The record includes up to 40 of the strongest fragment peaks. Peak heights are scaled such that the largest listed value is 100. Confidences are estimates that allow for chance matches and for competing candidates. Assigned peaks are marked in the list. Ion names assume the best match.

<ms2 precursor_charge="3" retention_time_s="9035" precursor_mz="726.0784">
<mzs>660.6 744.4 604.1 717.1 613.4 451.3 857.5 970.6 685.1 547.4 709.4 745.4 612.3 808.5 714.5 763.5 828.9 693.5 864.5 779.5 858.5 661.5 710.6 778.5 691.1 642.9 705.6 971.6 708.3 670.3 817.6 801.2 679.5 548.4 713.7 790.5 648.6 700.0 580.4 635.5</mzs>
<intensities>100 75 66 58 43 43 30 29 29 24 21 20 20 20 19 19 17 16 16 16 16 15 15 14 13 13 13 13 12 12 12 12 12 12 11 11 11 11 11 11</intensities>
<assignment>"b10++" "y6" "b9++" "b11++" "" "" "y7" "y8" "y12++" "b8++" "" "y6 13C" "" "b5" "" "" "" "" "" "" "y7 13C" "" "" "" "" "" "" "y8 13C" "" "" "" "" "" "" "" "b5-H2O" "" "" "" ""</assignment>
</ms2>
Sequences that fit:
- [TMTpro]-ITMSAPGMILLPVIMER | 0.90
Modified residues: a TMTpro tag on the N-terminus; Share of listed intensity explained: 53%; Bonds covered: 5 of 16; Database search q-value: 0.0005; Neutral mass: 2175.213 Da; Stretches of unproven order: I1-A5, P6-M8, P12-R17

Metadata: Sample from Homo sapiens. Trypsin digestion with RapiGest, TMTpro 16plex labelling, C18 SPE, Accucore150 column 180 min gradient, Orbitrap Fusion Lumos, MS3 TMT with real-time search. Sample conditions: strain: HEK293T; material: cultured cells; extract: AHA-labelled newly synthesized proteins, streptavidin enrichment. Digestion of the proteins employed trypsin. Spectra from Orbitrap Fusion Lumos, fragmentation method CID. MS2 resolution: low (0.5 m/z tolerance).